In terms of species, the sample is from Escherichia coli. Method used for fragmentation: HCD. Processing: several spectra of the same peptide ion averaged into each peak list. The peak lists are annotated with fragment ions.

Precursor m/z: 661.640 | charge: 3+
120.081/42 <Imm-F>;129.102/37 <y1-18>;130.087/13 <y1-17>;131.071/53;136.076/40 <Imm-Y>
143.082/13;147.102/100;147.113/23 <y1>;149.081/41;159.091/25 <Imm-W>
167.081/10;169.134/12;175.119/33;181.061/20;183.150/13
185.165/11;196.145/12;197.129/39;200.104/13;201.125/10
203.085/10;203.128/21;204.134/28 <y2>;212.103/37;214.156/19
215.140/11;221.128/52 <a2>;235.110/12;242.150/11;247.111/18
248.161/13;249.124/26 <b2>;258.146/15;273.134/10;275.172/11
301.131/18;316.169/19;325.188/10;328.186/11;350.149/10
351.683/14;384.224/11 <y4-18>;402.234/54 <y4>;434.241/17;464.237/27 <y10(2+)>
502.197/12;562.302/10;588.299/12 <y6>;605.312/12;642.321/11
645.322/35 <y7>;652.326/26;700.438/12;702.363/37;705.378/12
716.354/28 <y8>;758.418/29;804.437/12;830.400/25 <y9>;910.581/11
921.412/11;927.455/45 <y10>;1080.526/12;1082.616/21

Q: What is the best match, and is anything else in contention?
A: TFYWNC[+57.0215]LAPNAGGEPTGK, probability 0.99

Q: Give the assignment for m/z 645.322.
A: m/z 645.322 is y7: the last 7 residues (GGEPTGK), charge 1+.

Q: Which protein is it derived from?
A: Superoxide dismutase [Fe] (sodB, P0AGD3), residues 75 to 92.

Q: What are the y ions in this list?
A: y1, y2, y4, y6, y7, y8, y9 and y10.

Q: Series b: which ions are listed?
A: b2.